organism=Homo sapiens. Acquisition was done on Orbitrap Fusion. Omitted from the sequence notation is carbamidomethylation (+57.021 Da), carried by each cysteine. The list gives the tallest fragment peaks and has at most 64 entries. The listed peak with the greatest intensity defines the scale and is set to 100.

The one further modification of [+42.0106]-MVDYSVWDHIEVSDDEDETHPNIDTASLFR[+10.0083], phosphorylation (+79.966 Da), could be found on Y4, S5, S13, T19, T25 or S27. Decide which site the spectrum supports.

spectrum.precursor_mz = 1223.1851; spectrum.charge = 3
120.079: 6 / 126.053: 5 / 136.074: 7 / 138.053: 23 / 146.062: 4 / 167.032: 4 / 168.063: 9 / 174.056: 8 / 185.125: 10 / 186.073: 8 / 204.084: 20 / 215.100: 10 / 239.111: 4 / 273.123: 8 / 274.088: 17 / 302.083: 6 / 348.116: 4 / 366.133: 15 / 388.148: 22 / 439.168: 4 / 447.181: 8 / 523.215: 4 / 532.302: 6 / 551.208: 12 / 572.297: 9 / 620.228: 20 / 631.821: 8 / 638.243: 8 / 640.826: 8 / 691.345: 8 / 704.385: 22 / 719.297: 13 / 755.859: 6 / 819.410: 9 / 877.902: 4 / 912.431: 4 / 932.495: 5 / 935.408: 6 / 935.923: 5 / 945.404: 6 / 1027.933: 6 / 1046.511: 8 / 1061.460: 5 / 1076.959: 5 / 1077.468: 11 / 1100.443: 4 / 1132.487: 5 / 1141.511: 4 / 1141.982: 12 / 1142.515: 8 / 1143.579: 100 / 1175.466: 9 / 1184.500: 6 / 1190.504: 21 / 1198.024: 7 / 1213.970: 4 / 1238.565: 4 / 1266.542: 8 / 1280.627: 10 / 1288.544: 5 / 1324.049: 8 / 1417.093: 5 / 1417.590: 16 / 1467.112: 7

The signal assigned to y12++ at 691.345, y15++ at 877.902 and y16++ at 935.408 is compatible with S13 and not with T19. There is a fit between b5 at 638.243, b9 at 1175.466 and b10 at 1288.544 and S13, and none between b5 at 638.243, b9 at 1175.466 and b10 at 1288.544 and S5. Compatible with b4 at 551.208, b5 at 638.243 and b9 at 1175.466: S13. Not compatible: Y4. Site assignment: S13 ([+42.0106]-MVDYSVWDHIEVS[+79.9663]DDEDETHPNIDTASLFR[+10.0083]).

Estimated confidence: confident, 99%
Annotation: 120.079 is imm F; 136.074 is imm Y; 146.062 is a1; 174.056 is b1; 185.125 is y1; 215.100 is internal-VD; 239.111 is internal-TH; 273.123 is b2; 388.148 is b3; 439.168 is internal-WDH; 523.215 is a4; 532.302 is y4; 551.208 is b4; 572.297 is y10++; 620.228 is b5-H2O; 631.821 is y11-H2O++; 638.243 is b5; 640.826 is y11++; 691.345 is y12++; 704.385 is y6; 719.297 is b6-H2O; 819.410 is y7; 877.902 is y15++; 932.495 is y8; 935.408 is y16++; 935.923 is y16++ iso1; 1076.959 is y19-H3PO4++; 1077.468 is y19-H3PO4++ iso1; 1143.579 is y10; 1175.466 is b9; 1198.024 is y21-H3PO4++; 1213.970 is b20-H3PO4++; 1288.544 is b10; 1417.590 is b11